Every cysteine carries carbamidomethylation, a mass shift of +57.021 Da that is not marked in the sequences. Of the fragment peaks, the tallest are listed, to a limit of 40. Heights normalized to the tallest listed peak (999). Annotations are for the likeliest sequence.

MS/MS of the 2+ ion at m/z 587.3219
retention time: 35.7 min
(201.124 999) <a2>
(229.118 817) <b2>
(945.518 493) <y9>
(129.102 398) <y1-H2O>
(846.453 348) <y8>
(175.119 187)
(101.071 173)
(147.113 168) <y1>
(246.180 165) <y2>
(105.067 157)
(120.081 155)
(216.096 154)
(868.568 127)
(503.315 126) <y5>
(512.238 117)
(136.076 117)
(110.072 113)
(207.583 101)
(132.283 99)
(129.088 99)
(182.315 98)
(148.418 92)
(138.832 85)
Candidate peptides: {"VEVDEVASVVK": "99%"}
Modified residues: none | Theoretical neutral mass: 1172.6289 Da | Matched intensity: 65% | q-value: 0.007 | Precursor neutral mass: 1172.629 Da

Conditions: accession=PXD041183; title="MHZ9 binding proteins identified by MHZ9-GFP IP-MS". organism=Oryza sativa. Digestion was done with trypsin. The mass spectrometer was Q Exactive.